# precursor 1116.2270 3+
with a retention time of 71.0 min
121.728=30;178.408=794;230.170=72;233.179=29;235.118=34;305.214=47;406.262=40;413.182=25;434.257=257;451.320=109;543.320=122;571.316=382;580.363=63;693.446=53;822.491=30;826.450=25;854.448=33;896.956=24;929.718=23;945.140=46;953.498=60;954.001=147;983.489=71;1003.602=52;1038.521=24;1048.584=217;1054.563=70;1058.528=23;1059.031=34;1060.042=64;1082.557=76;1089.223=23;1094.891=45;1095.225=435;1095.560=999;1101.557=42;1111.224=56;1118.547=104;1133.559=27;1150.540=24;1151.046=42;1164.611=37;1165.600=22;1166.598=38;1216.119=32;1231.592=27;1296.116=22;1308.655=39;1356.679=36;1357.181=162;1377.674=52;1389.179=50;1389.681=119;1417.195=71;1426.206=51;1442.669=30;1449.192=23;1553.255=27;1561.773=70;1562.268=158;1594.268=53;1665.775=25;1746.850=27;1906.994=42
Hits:
#1 (tmtpro)-EHPWEVM(ox)PDLYFYRDPEEIEK(tmtpro) (0.99)
Mods: a TMTpro tag on the N-terminus, oxidation on M7 and a TMTpro tag on K21; Chemical formula: C142[13C]14H226N30[15N]4O45S; Theoretical neutral mass: 3345.6513 Da; Bonds covered: 12 of 20; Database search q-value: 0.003; Neutral mass: 3345.659 Da; Order not shown by the fragments: P3-W4, M7-D9, Y11-D15, P16-E17
Interpreted peaks:
121.728=30 <none>;178.408=794 <none>;230.170=72 <none>;233.179=29 <none>;235.118=34 <none>;305.214=47 <cleaved tag>;406.262=40 <a1>;413.182=25 <int. PWE>;434.257=257 <b1>;451.320=109 <y1>;543.320=122 <a2>;571.316=382 <b2>;580.363=63 <y2>;693.446=53 <y3>;822.491=30 <y4>;826.450=25 <a4>;854.448=33 <b4>;896.956=24 <y11(2+)>;929.718=23 <none>;945.140=46 <none>;953.498=60 <y12(2+)>;954.001=147 <none>;983.489=71 <b5>;1003.602=52 <none>;1038.521=24 <none>;1048.584=217 <y6>;1054.563=70 <a6>;1058.528=23 <none>;1059.031=34 <none>;1060.042=64 <none>;1082.557=76 <b6>;1089.223=23 <none>;1094.891=45 <parent-CH4SO(3+)>;1095.225=435 <none>;1095.560=999 <none>;1101.557=42 <none>;1111.224=56 <none>;1118.547=104 <none>;1133.559=27 <none>;1150.540=24 <none>;1151.046=42 <none>;1164.611=37 <none>;1165.600=22 <b7-CH4SO>;1166.598=38 <none>;1216.119=32 <none>;1231.592=27 <none>;1296.116=22 <none>;1308.655=39 <none>;1356.679=36 <none>;1357.181=162 <none>;1377.674=52 <b9-CH4SO>;1389.179=50 <none>;1389.681=119 <none>;1417.195=71 <none>;1426.206=51 <none>;1442.669=30 <none>;1449.192=23 <none>;1553.255=27 <none>;1561.773=70 <none>;1562.268=158 <none>;1594.268=53 <none>;1665.775=25 <none>;1746.850=27 <none>;1906.994=42 <none>

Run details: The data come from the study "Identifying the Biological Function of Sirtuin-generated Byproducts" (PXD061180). The biological material was derived from Homo sapiens. Cleaved with trypsin. Spectra from Orbitrap Fusion Lumos, fragmentation method HCD.